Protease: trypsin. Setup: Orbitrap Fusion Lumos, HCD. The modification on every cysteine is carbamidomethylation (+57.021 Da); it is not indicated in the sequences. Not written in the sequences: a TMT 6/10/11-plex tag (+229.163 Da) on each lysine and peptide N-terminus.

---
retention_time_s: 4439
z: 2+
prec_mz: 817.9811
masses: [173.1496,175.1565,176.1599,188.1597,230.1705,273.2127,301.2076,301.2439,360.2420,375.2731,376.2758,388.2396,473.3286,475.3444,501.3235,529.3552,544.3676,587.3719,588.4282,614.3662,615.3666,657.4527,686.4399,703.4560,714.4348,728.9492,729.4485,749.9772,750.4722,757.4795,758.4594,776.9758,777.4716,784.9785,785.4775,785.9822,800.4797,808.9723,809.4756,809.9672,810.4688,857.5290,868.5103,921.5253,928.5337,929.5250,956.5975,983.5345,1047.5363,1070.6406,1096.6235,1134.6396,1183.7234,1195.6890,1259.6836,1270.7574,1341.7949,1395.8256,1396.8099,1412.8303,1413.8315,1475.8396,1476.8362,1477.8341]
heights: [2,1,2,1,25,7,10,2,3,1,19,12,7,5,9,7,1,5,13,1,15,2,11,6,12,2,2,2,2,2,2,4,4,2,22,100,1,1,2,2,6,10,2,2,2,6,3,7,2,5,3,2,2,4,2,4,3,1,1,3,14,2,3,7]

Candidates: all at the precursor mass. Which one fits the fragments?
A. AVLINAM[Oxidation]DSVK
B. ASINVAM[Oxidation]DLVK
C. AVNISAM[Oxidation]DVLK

B - ASINVAM[Oxidation]DLVK.

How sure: confident, 99%
Fragment assignments:
m/z 230.1705: whole tag
m/z 273.2127: a(1)
m/z 301.2076: b(1)
m/z 360.2420: a(2)
m/z 376.2758: y(1)
m/z 388.2396: b(2)
m/z 473.3286: a(3)
m/z 475.3444: y(2)
m/z 501.3235: b(3)
m/z 587.3719: a(4)
m/z 588.4282: y(3)
m/z 615.3666: b(4)
m/z 686.4399: a(5)
m/z 703.4560: y(4)
m/z 714.4348: b(5)
m/z 757.4795: a(6)
m/z 785.4775: b(6)
m/z 785.9822: p-CH4SO²⁺
m/z 808.9723: p-H2O²⁺
m/z 809.4756: p-NH3²⁺
m/z 809.9672: p-NH3²⁺ 13C
m/z 857.5290: y(6)-CH4SO
m/z 868.5103: b(7)-CH4SO
m/z 921.5253: y(6)
m/z 956.5975: y(7)-CH4SO
m/z 983.5345: b(8)-CH4SO
m/z 1047.5363: b(8)
m/z 1070.6406: y(8)-CH4SO
m/z 1096.6235: b(9)-CH4SO
m/z 1134.6396: y(8)
m/z 1183.7234: y(9)-CH4SO
m/z 1195.6890: b(10)-CH4SO
m/z 1259.6836: b(10)
m/z 1270.7574: y(10)-CH4SO